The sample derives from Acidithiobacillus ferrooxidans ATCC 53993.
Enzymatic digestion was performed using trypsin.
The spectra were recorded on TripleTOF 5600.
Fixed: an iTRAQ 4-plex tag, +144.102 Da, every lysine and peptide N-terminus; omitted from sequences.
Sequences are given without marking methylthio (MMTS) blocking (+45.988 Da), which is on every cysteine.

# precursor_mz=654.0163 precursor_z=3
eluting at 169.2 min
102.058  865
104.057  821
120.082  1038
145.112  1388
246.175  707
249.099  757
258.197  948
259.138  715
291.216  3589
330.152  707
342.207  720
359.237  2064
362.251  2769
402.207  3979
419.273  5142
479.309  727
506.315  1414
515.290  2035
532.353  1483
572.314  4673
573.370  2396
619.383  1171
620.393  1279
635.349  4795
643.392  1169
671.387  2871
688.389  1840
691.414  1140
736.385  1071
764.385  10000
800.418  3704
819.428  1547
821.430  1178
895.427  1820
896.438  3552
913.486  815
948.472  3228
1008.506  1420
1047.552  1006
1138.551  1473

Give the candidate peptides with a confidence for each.
AADLGVELVEMDTLLAR, near certain

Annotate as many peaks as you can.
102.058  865 ?
104.057  821 ?
120.082  1038 ?
145.112  1388 ?
246.175  707 ?
249.099  757 ?
258.197  948 ?
259.138  715 ?
291.216  3589 ?
330.152  707 ?
342.207  720 y3-NH3+
359.237  2064 y3+
362.251  2769 ?
402.207  3979 b3+
419.273  5142 ?
479.309  727 ?
506.315  1414 ?
515.290  2035 b4+
532.353  1483 ?
572.314  4673 b5+
573.370  2396 y5+
619.383  1171 ?
620.393  1279 ?
635.349  4795 ?
643.392  1169 ?
671.387  2871 b6+
688.389  1840 y6+
691.414  1140 ?
736.385  1071 ?
764.385  10000 ?
800.418  3704 b7+
819.428  1547 y7+
821.430  1178 ?
895.427  1820 ?
896.438  3552 ?
913.486  815 b8+
948.472  3228 y8+
1008.506  1420 ?
1047.552  1006 y9+
1138.551  1473 ?
Probably mixed in: ITFEEMLEMASLGAK [z=3] - y2+ 362.251, y4+ 532.353, y5+ 619.383, b4+ 635.349, b5+ 764.385, b6+ 895.427, b7+ 1008.506